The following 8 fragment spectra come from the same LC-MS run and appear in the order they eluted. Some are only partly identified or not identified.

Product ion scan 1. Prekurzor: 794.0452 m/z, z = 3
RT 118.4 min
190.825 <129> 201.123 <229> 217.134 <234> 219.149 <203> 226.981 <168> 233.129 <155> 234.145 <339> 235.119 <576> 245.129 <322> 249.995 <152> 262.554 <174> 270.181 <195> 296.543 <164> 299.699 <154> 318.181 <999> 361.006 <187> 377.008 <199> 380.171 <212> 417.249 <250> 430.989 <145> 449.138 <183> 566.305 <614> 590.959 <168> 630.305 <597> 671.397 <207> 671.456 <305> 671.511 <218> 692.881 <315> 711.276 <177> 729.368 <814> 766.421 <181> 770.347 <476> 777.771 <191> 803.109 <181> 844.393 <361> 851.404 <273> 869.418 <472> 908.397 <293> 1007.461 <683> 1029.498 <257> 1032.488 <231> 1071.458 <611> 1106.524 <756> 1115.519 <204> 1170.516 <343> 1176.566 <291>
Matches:
1. HPYSGDLVYTAFSGSHQDAISK (0.90)
Mods: none | Calculated monoisotopic mass: 2379.1131 Da | Error: +0.3 ppm | Matched intensity: 24% | Species: Chlorobaculum tepidum | Order not fixed by the main ion series: H1-P2, Y3-L7, T10-A11, S13-I20, S21-K22
Marked peaks: 201.123 is y4-NH3(2+) | 234.145 is y2 | 235.119 is b2 | 380.171 is b3-H2O | 770.347 is b7 | 851.404 is b8-H2O | 869.418 is b8 | 1029.498 is y10 | 1032.488 is b9 | 1115.519 is b10-H2O | 1176.566 is y11
Probably mixed in: VAFVVYDYPPGM[Oxidation]GR (2+), giving 318.181 is b3 | 417.249 is b4 | 630.305 is y6 | 908.397 is y8 | 1071.458 is y9

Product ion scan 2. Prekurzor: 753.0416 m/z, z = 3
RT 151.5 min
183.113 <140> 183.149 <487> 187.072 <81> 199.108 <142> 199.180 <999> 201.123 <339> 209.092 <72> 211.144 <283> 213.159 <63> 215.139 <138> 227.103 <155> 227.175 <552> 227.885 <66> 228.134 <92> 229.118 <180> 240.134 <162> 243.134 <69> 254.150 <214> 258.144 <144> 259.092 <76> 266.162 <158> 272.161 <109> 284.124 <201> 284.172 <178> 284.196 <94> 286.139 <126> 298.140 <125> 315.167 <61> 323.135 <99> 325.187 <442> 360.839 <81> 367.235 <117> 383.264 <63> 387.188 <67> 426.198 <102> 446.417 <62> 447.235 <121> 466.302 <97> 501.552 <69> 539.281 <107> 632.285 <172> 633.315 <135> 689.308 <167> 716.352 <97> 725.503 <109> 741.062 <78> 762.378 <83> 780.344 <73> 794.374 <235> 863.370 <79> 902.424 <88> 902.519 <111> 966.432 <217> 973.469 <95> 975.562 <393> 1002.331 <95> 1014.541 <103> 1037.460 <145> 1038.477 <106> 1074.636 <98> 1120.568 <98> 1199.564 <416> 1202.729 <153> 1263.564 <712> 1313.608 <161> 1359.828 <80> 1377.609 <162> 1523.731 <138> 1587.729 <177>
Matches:
1. LLGTVGEPINPEAWM[Oxidation]WYHK (0.99)
Mods: oxidation on M15 | Calculated monoisotopic mass: 2256.1038 Da | Error: -0.3 ppm | Matched intensity: 60% | Species: Chlorobaculum tepidum | Order not fixed by the main ion series: T4-E7, P8-I9, P11-E12, H18-K19
Marked peaks: 199.180 is a2 | 227.175 is b2 | 240.134 is GTV-H2O internal | 254.150 is LGT-H2O internal | 258.144 is GTV internal | 266.162 is y2-H2O | 272.161 is LGT internal | 284.124 is GEP internal | 284.172 is y2 | 284.196 is b3 | 286.139 is VGE internal | 298.140 is PEA internal | 315.167 is GTVG internal | 325.187 is PIN internal | 367.235 is b4-H2O | 387.188 is TVGE internal | 447.235 is y3 | 466.302 is b5-H2O | 632.285 is y9(2+) | 633.315 is y4 | 689.308 is y10(2+) | 716.352 is y5-CH4SO | 762.378 is y12-CH4SO(2+) | 780.344 is y5 | 794.374 is y12(2+) | 966.432 is y6 | 973.469 is y7-CH4SO | 1037.460 is y7 | 1199.564 is y9-CH4SO | 1263.564 is y9 | 1313.608 is y10-CH4SO | 1377.609 is y10 | 1587.729 is y12

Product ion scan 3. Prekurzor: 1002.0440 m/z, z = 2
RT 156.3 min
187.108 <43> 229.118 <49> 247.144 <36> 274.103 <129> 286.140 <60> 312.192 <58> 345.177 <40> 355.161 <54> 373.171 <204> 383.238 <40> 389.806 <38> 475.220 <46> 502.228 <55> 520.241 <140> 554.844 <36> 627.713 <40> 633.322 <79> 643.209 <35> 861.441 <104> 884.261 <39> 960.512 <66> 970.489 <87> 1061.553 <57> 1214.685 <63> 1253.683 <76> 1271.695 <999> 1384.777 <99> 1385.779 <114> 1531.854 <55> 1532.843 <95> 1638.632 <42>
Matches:
1. VSGEVFIPLTVGGGISSVER (0.90)
Mods: none | Calculated monoisotopic mass: 2002.0735 Da | Error: -0.0 ppm | Matched intensity: 73% | Species: Chlorobaculum tepidum | Order not fixed by the main ion series: V1-S2, G3-E4, P8-L9, G12-R20
Marked peaks: 187.108 is b2 | 229.118 is EV internal | 247.144 is VF internal | 274.103 is SGE internal | 286.140 is GEV internal | 312.192 is PLT internal | 345.177 is a4 | 355.161 is b4-H2O | 373.171 is b4 | 861.441 is y9 | 960.512 is y10 | 1061.553 is y11 | 1253.683 is y13-H2O | 1271.695 is y13 | 1384.777 is y14 | 1385.779 is y14 iso1 | 1531.854 is y15

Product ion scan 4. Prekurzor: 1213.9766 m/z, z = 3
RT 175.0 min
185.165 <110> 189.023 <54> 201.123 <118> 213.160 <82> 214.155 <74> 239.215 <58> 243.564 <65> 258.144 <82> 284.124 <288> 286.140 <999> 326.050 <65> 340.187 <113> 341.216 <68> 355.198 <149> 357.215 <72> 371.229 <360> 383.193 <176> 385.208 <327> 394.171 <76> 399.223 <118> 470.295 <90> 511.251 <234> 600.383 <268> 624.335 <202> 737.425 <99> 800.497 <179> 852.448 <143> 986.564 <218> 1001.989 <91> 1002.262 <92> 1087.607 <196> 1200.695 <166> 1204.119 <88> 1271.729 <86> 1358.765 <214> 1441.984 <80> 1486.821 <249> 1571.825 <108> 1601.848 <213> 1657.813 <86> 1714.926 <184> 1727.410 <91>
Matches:
1. IGDIVPADVQLLDGDYLQIDQSALTGESLPVTRK (0.90)
Mods: none | Calculated monoisotopic mass: 3638.9043 Da | Error: +1.0 ppm | Matched intensity: 77% | Species: Chlorobaculum tepidum | Order not fixed by the main ion series: I1-D3, P6-Q18, G26-E27, S28-L29, P30-K34
Marked peaks: 185.165 is IV-CO internal | 201.123 is SL internal | 213.160 is IV internal | 258.144 is a3 | 284.124 is PAD internal | 286.140 is b3 | 341.216 is VQL internal | 371.229 is a4 | 383.193 is VPAD internal | 385.208 is GDIV internal | 399.223 is b4 | 511.251 is PADVQ internal | 600.383 is y5 | 624.335 is PADVQL internal | 800.497 is y7 | 986.564 is y9 | 1087.607 is y10 | 1200.695 is y11 | 1271.729 is y12 | 1358.765 is y13 | 1486.821 is y14 | 1571.825 is y29(2+) | 1601.848 is y15 | 1714.926 is y16

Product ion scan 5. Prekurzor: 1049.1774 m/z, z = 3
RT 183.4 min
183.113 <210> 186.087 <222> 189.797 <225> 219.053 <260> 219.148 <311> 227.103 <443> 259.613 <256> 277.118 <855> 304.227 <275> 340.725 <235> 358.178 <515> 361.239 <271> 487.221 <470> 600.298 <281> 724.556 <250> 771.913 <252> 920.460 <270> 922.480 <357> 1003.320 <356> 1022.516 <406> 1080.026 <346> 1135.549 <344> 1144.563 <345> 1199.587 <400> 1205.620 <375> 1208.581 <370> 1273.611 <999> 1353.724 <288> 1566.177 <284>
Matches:
1. [Gln->pyro-Glu]-QVFEIMQQDEATAEAIVEREGLAQVSDR (0.90)
Mods: cyclisation to pyroglutamate on the N-terminus | Calculated monoisotopic mass: 3144.5034 Da | Error: +2.2 ppm | Matched intensity: 52% | Species: Chlorobaculum tepidum | Order not fixed by the main ion series: Q1-F3, M6-Q8, E10-A11, T12-E14, A15-R28
Marked peaks: 183.113 is a2 | 277.118 is FE internal | 358.178 is b3 | 487.221 is b4 | 600.298 is b5 | 771.913 is y14(2+) | 922.480 is y17(2+) | 1022.516 is y19(2+) | 1080.026 is y20(2+) | 1135.549 is y21-NH3(2+) | 1199.587 is y22-NH3(2+) | 1273.611 is y23(2+)

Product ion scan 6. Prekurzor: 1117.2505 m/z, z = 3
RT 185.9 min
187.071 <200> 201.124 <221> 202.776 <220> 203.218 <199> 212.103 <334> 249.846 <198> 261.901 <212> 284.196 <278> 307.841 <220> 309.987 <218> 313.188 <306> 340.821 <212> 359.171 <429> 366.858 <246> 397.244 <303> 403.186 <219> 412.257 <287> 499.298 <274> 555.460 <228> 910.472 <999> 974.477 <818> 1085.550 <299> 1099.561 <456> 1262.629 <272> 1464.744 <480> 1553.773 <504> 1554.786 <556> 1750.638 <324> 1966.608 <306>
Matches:
1. VALAGVLAMEPSVLLLDEPTAGLDPQGADAIM[Oxidation]R (0.60)
2. something unlisted (0.40)
Marked peaks: 284.196 is b3 | 412.257 is b5 | 910.472 is y9-CH4SO | 974.477 is y9 | 1262.629 is y24(2+) | 1464.744 is y15-CH4SO

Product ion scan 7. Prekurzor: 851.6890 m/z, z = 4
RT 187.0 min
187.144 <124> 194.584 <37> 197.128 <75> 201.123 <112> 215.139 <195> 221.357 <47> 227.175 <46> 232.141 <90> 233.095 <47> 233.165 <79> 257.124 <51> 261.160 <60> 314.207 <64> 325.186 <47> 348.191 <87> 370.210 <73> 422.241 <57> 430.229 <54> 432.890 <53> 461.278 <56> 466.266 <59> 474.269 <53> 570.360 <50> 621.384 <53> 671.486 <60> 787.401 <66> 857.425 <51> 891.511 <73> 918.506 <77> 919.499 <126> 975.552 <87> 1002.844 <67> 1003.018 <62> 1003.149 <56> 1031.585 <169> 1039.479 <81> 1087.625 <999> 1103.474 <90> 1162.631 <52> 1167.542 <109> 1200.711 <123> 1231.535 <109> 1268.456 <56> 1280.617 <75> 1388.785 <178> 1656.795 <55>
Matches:
1. TVNFKNTIIIMTSNIGAQLIQSEM[Oxidation]EHLEGR (0.90)
Mods: oxidation on M24 | Calculated monoisotopic mass: 3402.7276 Da | Error: -0.2 ppm | Matched intensity: 25% | Species: Chlorobaculum tepidum | Order not fixed by the main ion series: T1-V2, N3-I8, I10-I15, A17-I20, S22-H26, L27-E28, G29-R30
Marked peaks: 201.123 is b2 | 232.141 is y2 | 474.269 is y4 | 787.401 is b7-H2O | 857.425 is y15(2+) | 918.506 is b8 | 1031.585 is b9 | 1039.479 is y9-CH4SO | 1103.474 is y9 | 1167.542 is y10-CH4SO | 1231.535 is y10 | 1280.617 is y11-CH4SO | 1656.795 is y14

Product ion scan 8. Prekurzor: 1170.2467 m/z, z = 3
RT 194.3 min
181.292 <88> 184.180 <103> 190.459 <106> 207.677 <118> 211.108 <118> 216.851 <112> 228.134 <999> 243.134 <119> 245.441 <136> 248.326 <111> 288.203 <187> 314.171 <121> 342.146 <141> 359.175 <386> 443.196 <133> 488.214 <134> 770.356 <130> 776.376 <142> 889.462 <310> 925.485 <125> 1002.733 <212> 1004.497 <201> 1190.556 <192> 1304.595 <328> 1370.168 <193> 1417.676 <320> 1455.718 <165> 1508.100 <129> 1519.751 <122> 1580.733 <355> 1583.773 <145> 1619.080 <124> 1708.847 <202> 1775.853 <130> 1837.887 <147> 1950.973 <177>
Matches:
1. INMLEAVSELDETLLEKYLNGEDITEEEIR (0.90)
Mods: none | Calculated monoisotopic mass: 3507.7178 Da | Error: +0.1 ppm | Matched intensity: 66% | Species: Chlorobaculum tepidum | Order not fixed by the main ion series: I1-N2, L4-L14, G21-E22, T25-E28, I29-R30
Marked peaks: 211.108 is b2-NH3 | 228.134 is b2 | 243.134 is LE internal | 288.203 is y2 | 314.171 is LEA internal | 342.146 is b3-NH3 | 359.175 is b3 | 488.214 is NMLE internal | 776.376 is y6 | 889.462 is y7 | 1004.497 is y8 | 1190.556 is y10 | 1304.595 is y11 | 1417.676 is y12 | 1580.733 is y13 | 1708.847 is y14 | 1837.887 is y15 | 1950.973 is y16

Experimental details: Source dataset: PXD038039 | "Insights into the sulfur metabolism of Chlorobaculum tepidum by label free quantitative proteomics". Species of origin: Chlorobaculum tepidum TLS. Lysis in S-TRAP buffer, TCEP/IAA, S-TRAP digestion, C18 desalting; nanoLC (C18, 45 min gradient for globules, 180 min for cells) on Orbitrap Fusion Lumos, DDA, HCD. Experimental condition: material: whole cell lysate; time: 40 hours post incubation. Digest: trypsin. Fragmentation type: HCD.